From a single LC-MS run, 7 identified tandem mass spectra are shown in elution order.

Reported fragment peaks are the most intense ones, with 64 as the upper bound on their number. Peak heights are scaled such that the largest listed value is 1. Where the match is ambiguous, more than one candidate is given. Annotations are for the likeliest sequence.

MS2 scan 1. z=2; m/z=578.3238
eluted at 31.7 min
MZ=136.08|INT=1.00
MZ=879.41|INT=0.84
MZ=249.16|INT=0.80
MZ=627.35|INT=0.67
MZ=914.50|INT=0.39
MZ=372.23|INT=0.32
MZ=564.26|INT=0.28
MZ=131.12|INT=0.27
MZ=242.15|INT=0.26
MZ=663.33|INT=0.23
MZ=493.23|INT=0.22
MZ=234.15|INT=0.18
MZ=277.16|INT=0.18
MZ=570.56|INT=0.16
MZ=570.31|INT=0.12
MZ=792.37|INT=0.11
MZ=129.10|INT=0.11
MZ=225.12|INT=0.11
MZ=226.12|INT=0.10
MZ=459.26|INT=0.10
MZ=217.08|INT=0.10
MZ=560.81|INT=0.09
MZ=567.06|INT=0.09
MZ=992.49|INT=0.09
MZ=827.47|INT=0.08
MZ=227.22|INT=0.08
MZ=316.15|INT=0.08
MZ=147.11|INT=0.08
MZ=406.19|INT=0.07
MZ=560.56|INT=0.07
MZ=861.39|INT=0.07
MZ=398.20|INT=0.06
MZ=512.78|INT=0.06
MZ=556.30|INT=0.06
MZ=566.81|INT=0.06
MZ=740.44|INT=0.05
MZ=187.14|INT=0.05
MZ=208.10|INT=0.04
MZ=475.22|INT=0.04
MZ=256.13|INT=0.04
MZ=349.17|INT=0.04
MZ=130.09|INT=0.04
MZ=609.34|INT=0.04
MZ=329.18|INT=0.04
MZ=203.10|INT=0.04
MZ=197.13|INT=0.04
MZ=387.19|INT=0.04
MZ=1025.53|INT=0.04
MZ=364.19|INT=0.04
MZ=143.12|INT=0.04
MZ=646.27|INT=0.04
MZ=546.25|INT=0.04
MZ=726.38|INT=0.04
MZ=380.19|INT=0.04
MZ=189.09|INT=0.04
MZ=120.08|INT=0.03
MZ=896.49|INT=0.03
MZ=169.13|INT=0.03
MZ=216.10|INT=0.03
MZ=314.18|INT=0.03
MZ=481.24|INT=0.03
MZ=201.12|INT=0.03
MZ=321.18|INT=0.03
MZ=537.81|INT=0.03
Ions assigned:
- 627.35: y6
- 914.50: y9
- 372.23: y3
- 242.15: b2
- 129.10: y1-H2O
- 225.12: b2-NH3
- 459.26: y4
- 827.47: y8
- 147.11: y1
- 398.20: b4-H2O
- 512.78: y10-H2O²⁺
- 740.44: y7
- 256.13: internal PAS
- 130.09: y1-NH3
- 609.34: y6-H2O
- 329.18: b3
- 1025.53: y10-NH3
- 896.49: y9-H2O
- 314.18: y6²⁺
- 481.24: internal PASPQ
Interpretation: LQSSIPASPQK
P(correct): 0.99
Probably mixed in: YLSEVASGDSK, charge 2, m/z 578.28; its peaks: y2 234.15, b2 277.16, y3 349.17, b3 364.19, y4 406.19, y5 493.23, y6 564.26, b6 663.33, y8 792.37, y9 879.41, y10 992.49

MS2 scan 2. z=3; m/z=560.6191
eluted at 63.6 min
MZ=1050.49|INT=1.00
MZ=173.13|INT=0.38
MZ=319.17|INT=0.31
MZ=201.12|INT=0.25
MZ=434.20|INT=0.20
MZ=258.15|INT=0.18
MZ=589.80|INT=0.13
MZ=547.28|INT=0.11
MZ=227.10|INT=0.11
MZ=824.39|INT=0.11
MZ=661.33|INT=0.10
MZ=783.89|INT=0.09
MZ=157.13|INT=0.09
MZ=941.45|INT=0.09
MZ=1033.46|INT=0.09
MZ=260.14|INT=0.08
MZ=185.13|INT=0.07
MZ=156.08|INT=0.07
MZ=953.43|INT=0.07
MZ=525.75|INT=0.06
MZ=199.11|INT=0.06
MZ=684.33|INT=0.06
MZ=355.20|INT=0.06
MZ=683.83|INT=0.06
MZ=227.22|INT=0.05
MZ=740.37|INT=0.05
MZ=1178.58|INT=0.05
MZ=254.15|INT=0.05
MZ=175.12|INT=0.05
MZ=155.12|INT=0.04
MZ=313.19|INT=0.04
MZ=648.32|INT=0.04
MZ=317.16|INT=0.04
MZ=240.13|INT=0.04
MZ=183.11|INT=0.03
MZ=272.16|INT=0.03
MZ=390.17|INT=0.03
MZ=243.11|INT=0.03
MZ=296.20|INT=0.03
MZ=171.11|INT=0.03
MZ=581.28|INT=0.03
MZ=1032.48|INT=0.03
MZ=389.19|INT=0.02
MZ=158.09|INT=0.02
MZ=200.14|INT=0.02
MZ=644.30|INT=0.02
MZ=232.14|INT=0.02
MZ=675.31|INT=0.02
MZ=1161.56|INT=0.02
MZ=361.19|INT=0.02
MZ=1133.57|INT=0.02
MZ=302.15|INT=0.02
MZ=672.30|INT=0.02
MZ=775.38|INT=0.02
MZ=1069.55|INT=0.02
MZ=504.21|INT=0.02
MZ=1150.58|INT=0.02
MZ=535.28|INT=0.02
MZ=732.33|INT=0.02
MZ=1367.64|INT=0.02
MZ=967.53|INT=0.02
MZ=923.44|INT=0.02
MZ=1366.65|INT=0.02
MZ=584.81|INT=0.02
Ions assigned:
- 1050.49: y9
- 173.13: a2
- 319.17: y3
- 201.12: b2
- 434.20: y4
- 258.15: internal SLG
- 589.80: y10²⁺
- 547.28: y5
- 227.10: internal PE
- 824.39: y7
- 661.33: y6
- 783.89: y14²⁺
- 1033.46: y9-NH3
- 260.14: internal MK
- 953.43: y8
- 525.75: y9²⁺
- 199.11: internal PE-CO
- 684.33: y12²⁺ isotope
- 355.20: internal KPE
- 683.83: y12²⁺
- 740.37: y13²⁺
- 1178.58: y10
- 175.12: y1
- 317.16: internal GMK
- 240.13: internal SLG-H2O
- 183.11: b2-H2O
- 390.17: internal PEY
- 296.20: b3-H2O
- 171.11: internal LG
- 581.28: y10-NH3²⁺
- 1032.48: y9-H2O
- 389.19: internal SLGM
- 158.09: y1-NH3
- 644.30: y6-NH3
- 232.14: y2
- 675.31: y12-NH3²⁺
- 1161.56: y10-NH3
- 1133.57: b10
- 302.15: y3-NH3
- 775.38: y14-NH3²⁺
- 504.21: internal PEYN
- 1367.64: y12 isotope
- 1366.65: y12
Interpretation: LSLGMKPEYNLDSGR
P(correct): 0.99

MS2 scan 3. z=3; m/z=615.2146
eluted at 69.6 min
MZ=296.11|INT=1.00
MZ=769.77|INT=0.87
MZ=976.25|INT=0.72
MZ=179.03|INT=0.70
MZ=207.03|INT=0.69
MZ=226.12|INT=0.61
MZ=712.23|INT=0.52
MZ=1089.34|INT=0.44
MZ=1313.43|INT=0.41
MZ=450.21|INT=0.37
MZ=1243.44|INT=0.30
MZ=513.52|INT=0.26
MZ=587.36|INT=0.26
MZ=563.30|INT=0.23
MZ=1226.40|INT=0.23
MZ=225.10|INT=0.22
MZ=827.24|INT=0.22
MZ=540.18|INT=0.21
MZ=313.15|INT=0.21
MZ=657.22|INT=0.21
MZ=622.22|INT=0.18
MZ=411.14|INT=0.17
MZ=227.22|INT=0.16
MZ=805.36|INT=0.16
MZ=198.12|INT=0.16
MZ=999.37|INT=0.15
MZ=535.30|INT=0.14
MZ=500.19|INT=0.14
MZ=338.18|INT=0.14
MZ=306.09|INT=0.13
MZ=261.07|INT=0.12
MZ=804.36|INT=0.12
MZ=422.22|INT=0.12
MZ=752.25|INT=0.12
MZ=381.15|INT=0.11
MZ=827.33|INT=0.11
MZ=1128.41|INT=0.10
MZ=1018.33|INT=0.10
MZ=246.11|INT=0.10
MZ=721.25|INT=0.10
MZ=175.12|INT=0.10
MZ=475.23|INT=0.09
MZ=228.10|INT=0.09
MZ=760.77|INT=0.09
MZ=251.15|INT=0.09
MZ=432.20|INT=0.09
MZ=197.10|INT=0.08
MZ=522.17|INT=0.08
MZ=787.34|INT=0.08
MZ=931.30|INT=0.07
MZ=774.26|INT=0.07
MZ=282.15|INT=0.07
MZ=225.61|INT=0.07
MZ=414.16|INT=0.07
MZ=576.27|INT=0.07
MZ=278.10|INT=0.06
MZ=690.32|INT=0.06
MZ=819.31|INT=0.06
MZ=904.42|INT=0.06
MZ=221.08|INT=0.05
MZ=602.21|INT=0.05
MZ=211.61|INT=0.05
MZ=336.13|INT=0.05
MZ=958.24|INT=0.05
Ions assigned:
- 296.11: y2
- 769.77: y13²⁺
- 976.25: y8
- 179.03: a2
- 207.03: b2
- 226.12: internal PQ
- 712.23: y6
- 1089.34: y9
- 1313.43: y11
- 450.21: internal PQSH
- 513.52: y13³⁺
- 563.30: internal PQSHL
- 1226.40: y10
- 225.10: internal SH
- 540.18: y4
- 313.15: internal PQS
- 657.22: y11²⁺
- 411.14: y3
- 198.12: internal PQ-CO
- 999.37: b9-H2O
- 500.19: b9-H2O²⁺
- 338.18: internal SHL
- 306.09: b3
- 721.25: y12²⁺
- 760.77: y13-H2O²⁺
- 251.15: internal HL
- 197.10: internal SH-CO
- 522.17: y4-H2O
- 278.10: a3
- 819.31: y14²⁺
- 958.24: y8-H2O
Interpretation: GC[+45.9877]VPQSHLC[+45.9877]DGDEDC[+45.9877]K
P(correct): 0.90

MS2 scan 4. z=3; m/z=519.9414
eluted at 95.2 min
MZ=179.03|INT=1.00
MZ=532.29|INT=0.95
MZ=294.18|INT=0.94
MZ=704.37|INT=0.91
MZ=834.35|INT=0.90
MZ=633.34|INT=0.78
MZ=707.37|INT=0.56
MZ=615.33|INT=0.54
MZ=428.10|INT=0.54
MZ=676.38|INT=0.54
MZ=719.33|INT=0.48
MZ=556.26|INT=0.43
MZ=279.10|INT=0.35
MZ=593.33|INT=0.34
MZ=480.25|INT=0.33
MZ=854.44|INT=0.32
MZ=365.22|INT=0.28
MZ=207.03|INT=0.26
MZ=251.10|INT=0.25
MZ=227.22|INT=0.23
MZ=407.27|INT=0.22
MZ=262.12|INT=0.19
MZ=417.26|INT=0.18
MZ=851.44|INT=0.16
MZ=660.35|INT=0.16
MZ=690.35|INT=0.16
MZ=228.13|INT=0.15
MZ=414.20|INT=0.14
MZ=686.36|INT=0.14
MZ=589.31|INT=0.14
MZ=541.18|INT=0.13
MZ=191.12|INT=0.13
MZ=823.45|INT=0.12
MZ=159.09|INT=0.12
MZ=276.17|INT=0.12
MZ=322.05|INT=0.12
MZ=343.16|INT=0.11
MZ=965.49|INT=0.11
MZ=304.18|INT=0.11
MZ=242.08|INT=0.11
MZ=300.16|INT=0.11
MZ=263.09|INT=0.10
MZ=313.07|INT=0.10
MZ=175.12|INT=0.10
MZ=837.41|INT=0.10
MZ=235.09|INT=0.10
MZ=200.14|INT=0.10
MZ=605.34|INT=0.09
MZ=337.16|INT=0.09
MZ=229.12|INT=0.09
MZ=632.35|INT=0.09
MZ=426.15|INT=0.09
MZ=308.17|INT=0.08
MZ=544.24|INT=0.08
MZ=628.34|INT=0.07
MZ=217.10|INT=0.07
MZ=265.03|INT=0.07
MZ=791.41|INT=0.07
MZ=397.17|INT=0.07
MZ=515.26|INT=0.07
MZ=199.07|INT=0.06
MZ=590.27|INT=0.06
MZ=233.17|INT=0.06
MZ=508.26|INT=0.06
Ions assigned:
- 532.29: b4
- 294.18: y2
- 704.37: b6
- 633.34: b5
- 707.37: y6
- 615.33: b5-H2O
- 676.38: a6
- 593.33: y5
- 480.25: y4
- 854.44: y7
- 365.22: y3
- 262.12: internal FN
- 417.26: b3
- 851.44: b7
- 690.35: y6-NH3
- 228.13: internal NL
- 414.20: internal NLDA
- 686.36: b6-H2O
- 823.45: a7
- 276.17: y2-H2O
- 343.16: internal NLD
- 965.49: b8
- 304.18: b2
- 300.16: internal LDA
- 837.41: y7-NH3
- 200.14: internal NL-CO
- 605.34: a5
- 229.12: internal LD
- 308.17: b5-H2O²⁺
- 515.26: b4-NH3
Interpretation: RFLDTAFNLDAFK
P(correct): 0.99

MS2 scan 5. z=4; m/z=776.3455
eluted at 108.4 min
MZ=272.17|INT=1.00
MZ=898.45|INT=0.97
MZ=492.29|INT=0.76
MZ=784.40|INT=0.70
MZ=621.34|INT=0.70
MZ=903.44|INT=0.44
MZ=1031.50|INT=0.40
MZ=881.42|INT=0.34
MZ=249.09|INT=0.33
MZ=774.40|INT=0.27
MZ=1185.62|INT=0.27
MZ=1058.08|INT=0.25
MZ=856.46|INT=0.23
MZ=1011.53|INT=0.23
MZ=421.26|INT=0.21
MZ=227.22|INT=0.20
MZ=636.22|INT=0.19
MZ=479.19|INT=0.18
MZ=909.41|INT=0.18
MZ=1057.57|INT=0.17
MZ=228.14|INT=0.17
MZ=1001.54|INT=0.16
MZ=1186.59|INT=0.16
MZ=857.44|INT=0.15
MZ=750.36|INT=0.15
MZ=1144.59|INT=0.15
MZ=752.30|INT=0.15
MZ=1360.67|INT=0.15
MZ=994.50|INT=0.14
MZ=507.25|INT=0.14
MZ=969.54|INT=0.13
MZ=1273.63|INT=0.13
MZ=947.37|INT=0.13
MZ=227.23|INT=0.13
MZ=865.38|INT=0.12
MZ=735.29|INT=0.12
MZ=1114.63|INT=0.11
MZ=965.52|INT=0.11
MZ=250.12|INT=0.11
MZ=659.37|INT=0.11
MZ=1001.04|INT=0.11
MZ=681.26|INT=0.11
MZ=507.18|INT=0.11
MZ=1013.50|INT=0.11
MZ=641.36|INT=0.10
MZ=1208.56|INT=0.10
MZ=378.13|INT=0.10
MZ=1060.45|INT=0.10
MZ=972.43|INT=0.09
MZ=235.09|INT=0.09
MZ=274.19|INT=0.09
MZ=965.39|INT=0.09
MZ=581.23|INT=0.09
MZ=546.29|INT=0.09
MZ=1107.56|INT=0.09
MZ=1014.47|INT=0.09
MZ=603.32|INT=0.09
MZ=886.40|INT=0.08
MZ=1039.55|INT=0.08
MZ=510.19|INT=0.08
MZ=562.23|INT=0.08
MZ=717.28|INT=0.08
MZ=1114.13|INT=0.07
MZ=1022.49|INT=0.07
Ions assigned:
- 898.45: y7
- 492.29: y4
- 784.40: y6
- 621.34: y5
- 881.42: y7-NH3
- 249.09: b2
- 1011.53: y8
- 421.26: y3
- 636.22: b5
- 228.14: internal IN
- 994.50: y8-NH3
- 947.37: b8-H2O
- 735.29: b6
- 507.18: b4
- 378.13: b3
- 1060.45: b9-H2O
- 274.19: y2
- 965.39: b8
- 603.32: y5-H2O
- 886.40: b16²⁺
- 717.28: b6-H2O
Interpretation: M[+15.9949]TEEEVETLLAGHEDANGC[+45.9877]INYEAFVR
P(correct): 0.90

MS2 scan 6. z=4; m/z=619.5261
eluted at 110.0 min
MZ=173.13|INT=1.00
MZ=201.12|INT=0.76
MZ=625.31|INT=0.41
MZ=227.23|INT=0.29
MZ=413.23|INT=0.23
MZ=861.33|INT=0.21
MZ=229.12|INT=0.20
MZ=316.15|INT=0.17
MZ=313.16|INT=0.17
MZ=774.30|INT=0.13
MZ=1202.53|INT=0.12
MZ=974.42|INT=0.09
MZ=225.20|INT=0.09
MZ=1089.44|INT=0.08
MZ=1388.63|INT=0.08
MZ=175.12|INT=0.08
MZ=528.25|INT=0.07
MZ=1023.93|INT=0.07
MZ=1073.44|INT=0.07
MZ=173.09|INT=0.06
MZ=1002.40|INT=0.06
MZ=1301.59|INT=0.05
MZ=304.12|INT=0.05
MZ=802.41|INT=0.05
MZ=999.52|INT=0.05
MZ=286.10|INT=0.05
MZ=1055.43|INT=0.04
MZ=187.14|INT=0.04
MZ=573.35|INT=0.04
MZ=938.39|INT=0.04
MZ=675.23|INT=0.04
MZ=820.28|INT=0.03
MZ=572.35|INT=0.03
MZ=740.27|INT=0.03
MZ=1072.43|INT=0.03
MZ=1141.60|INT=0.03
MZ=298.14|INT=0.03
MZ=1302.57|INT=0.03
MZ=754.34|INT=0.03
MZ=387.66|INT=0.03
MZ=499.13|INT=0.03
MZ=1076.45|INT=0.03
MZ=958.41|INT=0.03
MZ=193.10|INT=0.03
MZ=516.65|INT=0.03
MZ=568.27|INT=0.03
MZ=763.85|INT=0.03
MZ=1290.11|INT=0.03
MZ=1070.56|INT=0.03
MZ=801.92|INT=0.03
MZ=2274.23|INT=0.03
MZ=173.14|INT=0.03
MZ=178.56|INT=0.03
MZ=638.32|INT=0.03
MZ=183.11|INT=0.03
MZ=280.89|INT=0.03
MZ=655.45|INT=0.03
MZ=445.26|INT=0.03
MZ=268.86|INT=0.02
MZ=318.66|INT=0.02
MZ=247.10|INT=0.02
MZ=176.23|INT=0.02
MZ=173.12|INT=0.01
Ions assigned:
- 173.13: a2
- 201.12: b2
- 625.31: y5
- 413.23: y3
- 861.33: y7
- 229.12: internal ID
- 316.15: b3
- 313.16: y5²⁺
- 774.30: y6
- 1202.53: y10
- 974.42: y8
- 1089.44: y9
- 1388.63: y12
- 175.12: y1
- 528.25: y4
- 1023.93: y18²⁺
- 173.09: internal AT
- 1301.59: y11
- 298.14: b3-H2O
- 754.34: y13-H2O²⁺
- 387.66: y6²⁺
- 183.11: b2-H2O
Interpretation: SIDIATAC[+45.9877]EHSVLDLSC[+45.9877]PDHTR
P(correct): 0.90

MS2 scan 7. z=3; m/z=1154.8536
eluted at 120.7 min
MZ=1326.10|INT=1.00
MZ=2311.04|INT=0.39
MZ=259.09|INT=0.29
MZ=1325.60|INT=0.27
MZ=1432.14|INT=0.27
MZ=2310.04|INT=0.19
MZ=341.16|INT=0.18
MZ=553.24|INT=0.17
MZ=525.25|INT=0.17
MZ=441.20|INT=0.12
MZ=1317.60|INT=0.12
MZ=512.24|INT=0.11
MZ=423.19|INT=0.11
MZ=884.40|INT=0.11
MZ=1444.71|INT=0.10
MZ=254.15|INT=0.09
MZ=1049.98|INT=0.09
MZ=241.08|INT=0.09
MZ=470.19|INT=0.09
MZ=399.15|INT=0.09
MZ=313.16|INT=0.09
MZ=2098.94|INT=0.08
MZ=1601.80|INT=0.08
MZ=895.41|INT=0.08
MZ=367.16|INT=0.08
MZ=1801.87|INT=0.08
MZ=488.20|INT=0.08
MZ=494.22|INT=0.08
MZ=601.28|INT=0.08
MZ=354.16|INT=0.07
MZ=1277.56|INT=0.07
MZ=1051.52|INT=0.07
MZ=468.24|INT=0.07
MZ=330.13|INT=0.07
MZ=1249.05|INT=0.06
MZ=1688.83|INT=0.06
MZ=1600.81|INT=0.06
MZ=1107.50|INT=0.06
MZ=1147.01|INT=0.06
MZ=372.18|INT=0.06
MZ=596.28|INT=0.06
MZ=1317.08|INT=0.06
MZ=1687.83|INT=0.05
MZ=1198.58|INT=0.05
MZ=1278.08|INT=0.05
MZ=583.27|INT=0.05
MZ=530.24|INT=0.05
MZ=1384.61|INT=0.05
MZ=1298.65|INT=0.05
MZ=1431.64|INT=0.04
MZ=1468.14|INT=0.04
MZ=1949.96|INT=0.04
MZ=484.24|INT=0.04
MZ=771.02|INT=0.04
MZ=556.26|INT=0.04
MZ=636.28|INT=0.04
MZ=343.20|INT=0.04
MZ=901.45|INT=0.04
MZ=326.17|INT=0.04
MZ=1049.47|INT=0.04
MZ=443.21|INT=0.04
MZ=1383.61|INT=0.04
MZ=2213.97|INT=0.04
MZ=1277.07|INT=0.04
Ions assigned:
- 2311.04: y20 isotope
- 259.09: b2
- 1325.60: y23²⁺
- 2310.04: y20
- 553.24: internal PDPGW
- 441.20: b4-H2O
- 512.24: b5-H2O
- 1444.71: y12
- 1049.98: y18²⁺ isotope
- 241.08: b2-H2O
- 1601.80: y14 isotope
- 895.41: y8
- 367.16: internal PDPG
- 1801.87: y16
- 601.28: b6
- 354.16: b3-H2O
- 1051.52: y9
- 468.24: y4
- 1688.83: y15 isotope
- 1600.81: y14
- 1147.01: y20-NH3²⁺
- 372.18: b3
- 1317.08: y23-NH3²⁺
- 1687.83: y15
- 1198.58: y10
- 583.27: b6-H2O
- 530.24: b5
- 1431.64: y25²⁺
- 343.20: internal LSAA
- 901.45: y16²⁺
- 1049.47: y18²⁺
- 1277.07: y22²⁺
Interpretation: EELSAAPDPGWPDC[+45.9877]FNSGVFVFRPSNETYGK
P(correct): 0.90

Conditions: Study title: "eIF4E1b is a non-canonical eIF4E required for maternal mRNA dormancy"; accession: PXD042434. Sample from Danio rerio. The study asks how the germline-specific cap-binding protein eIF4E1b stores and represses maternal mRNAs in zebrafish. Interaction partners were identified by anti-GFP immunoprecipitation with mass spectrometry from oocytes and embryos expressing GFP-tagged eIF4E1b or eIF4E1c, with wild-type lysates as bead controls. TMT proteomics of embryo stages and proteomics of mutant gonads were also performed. The digestion used trypsin. Tandem mass spectra were obtained by HCD.